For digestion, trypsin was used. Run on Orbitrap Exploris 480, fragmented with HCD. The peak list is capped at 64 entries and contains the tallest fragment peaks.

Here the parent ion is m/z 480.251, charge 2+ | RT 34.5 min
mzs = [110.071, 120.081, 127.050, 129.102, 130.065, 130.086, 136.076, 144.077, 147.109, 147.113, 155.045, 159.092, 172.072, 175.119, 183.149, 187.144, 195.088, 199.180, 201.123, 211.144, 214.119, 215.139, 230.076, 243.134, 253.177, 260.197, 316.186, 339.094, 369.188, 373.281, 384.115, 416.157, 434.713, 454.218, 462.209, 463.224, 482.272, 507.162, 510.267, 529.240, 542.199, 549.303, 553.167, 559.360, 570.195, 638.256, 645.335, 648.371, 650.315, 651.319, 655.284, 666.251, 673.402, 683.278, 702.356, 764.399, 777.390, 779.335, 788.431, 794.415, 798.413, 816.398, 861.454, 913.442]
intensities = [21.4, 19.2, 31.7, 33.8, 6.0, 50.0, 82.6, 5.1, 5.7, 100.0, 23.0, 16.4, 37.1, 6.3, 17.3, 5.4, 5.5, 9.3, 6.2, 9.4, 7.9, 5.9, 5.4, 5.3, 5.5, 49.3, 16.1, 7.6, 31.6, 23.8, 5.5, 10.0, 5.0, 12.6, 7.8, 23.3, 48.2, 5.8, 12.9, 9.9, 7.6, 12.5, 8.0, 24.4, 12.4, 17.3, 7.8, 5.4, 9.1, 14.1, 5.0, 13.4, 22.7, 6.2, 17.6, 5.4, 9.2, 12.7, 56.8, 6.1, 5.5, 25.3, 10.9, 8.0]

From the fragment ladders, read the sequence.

Precursor m/z = 480.251, charge = 2+, neutral mass = 958.487 Da.

From a start of water plus a proton (19.018), the y ions read from the C-terminal end:
y1 147.113: +128.095 = K
y2 260.197: +113.084 = L/I
y3 373.281: +113.084 = L/I
y4 559.360: +186.079 = W
y5 673.402: +114.042 = N
y6 788.431: +115.029 = D
Whole peptide (MH+) minus the last y ion: 171.06 = a gap, perhaps G + N

Together the steps give [171.06 Da]DNWLLK, with each open stretch written as its mass. L = Leu or Ile.

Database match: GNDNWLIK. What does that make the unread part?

171.06 = GN (calculated 171.064)
Whole peptide: calculated 958.487 Da, measured 958.487.

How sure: 99%
Identified fragments:
ion	m/z
y1-H2O	129.102
y1-NH3	130.086
a2	144.077
y1	147.113
b2-NH3	155.045
imm W	159.092
b2	172.072
y2	260.197
y3	373.281
b4-NH3	384.115
int. DNW	416.157
int. DNWL	529.240
y4	559.360
b5-NH3	570.195
y5	673.402
b6-NH3	683.278
y6	788.431